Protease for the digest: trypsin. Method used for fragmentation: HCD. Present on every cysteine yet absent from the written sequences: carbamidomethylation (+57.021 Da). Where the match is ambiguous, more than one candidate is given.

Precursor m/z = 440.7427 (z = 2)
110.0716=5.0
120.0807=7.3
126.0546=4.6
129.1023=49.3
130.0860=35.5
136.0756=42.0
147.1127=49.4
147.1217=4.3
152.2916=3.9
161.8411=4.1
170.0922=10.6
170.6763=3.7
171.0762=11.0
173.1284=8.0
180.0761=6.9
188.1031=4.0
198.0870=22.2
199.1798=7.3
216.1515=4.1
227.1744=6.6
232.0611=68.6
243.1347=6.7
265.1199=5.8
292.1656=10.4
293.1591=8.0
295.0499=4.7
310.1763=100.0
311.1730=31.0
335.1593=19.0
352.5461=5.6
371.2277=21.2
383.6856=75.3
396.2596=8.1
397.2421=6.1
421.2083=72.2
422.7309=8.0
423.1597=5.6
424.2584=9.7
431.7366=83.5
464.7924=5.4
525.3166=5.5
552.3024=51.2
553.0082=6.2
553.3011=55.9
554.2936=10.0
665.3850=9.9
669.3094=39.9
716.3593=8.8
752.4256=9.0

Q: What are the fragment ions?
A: y1-H2O 129.1023, y1-NH3 130.0860, immonium Y 136.0756, y1 147.1127, a2 188.1031, b2-H2O 198.0870, LI-CO internal 199.1798, LI internal 227.1744, IE internal 243.1347, y2-H2O 292.1656, y2 310.1763, b3-H2O 311.1730, y3-H2O 421.2083, b4-H2O 424.2584, prec-H2O++ 431.7366, y4 552.3024, b5-H2O 553.3011, y5 665.3850, b6-H2O 716.3593, y6 752.4256

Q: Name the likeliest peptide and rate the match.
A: QSLIEYK, 0.99

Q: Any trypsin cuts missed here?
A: No missed cleavages.

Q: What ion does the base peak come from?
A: m/z 310.1763 represents y2, namely the last 2 residues (YK), charge 1+.

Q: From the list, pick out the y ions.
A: y1, y2, y4, y5 and y6.

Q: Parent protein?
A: IQ calmodulin-binding motif-containing protein 1 (IQCB1, Q15051), residues 412 to 418.